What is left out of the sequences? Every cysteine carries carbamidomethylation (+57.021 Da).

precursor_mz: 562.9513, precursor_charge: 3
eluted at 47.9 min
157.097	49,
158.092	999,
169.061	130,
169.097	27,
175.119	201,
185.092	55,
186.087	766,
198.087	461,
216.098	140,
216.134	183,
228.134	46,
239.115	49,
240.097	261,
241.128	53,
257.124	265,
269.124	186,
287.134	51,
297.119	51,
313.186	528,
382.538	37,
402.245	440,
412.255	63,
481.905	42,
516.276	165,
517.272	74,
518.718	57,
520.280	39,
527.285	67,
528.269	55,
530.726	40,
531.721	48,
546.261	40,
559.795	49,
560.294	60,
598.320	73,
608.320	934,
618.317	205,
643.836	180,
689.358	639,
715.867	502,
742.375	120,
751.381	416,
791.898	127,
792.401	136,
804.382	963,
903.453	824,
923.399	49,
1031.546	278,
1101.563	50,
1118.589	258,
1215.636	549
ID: NAAGSAPSKVDATDNLR [secure]
Molecular formula: C68H115N23O27; Monoisotopic mass: 1685.8333 Da; Precursor error: -0.7 ppm; Intensity explained: 92%; Cleavages seen: 13 of 16; From protein: Motility hub protein FimV (fimV, Q9HZA6)
Annotated peaks:
158.092 a2
804.382 y7
608.320 y11++
903.453 y8
186.087 b2
689.358 y6
1215.636 y11
313.186 int. PSK
715.867 y14++
198.087 int. AGS-H2O
402.245 y3
751.381 y15++
1031.546 y9
257.124 b3
240.097 b3-NH3
1118.589 y10
618.317 y5
175.119 y1
216.134 int. SK
643.836 y12++
516.276 y9++
216.098 int. AGS
169.061 b2-NH3
742.375 y15-H2O++
517.272 y4
598.320 int. PSKVDA
527.285 int. PSKVD
412.255 int. PSKV
560.294 y10++ M+1
185.092 int. PS
287.134 int. AAGS
297.119 b4-NH3
1101.563 y10-NH3
559.795 y10++
157.097 int. PS-CO
239.115 b3-H2O
228.134 int. NL
169.097 int. AP

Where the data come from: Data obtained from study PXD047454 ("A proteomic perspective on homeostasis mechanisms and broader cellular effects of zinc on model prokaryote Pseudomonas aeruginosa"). The sample was obtained from Pseudomonas aeruginosa PAO1. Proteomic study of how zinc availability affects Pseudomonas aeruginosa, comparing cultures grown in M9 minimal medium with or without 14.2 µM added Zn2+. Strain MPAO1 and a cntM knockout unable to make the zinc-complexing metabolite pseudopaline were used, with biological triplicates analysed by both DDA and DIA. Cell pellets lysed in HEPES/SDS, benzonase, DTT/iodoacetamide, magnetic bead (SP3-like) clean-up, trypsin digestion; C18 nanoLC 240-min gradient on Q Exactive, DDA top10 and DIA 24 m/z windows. Experimental condition: material: cells; medium: M9 minimal medium; time: 16 h (mid-log phase). The proteins were cleaved with trypsin. For these measurements the instrument was Q Exactive.